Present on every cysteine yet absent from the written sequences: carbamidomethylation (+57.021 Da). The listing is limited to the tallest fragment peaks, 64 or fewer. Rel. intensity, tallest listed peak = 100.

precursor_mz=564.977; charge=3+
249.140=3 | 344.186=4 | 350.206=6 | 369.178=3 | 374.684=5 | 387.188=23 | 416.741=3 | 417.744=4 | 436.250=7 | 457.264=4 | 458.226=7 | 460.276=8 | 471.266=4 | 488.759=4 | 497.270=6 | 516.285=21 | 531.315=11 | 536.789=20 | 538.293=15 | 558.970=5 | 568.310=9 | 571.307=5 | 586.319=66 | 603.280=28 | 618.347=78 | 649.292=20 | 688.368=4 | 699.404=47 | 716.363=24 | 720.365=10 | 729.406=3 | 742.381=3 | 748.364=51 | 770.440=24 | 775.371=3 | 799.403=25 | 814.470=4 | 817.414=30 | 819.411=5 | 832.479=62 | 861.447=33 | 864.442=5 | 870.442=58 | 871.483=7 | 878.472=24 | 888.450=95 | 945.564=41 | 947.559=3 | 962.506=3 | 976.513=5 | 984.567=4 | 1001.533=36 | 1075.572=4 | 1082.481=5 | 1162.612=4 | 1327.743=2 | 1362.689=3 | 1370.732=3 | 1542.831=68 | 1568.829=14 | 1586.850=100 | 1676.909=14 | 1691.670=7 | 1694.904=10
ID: VDRDYVLK(+86.04)SAELAK (prob. 90%)
Mods: hydroxyisobutyrylation on K8 | Formula: C75H125N19O25 | Theoretical neutral mass: 1691.9094 Da | Matched intensity: 29% | Bonds covered: 7 of 13 | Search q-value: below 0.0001 | Taxon: Mus musculus | Observed mass: 1691.909 Da | Residues the ladder does not order: V1-Y5, L12-K14
Fragment matches:
* 374.684 = b6++
* 416.741 = y7++
* 460.276 = y4
* 531.315 = y5
* 538.293 = b8++
* 558.970 = precursor-H2O+++
* 618.347 = y6
* 649.292 = b5
* 720.365 = a6
* 748.364 = b6
* 814.470 = y7-H2O
* 832.479 = y7
* 861.447 = b7
* 945.564 = y8
* 1075.572 = b8
* 1162.612 = b9
* 1362.689 = b11

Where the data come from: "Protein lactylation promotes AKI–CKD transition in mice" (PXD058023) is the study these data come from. The sample derives from Mus musculus. Proteins were proteolysed with trypsin. The instrument in this experiment was timsTOF Pro. These are deconvoluted peaks, so an ion of higher charge, the precursor included, can appear at its 1+ m/z.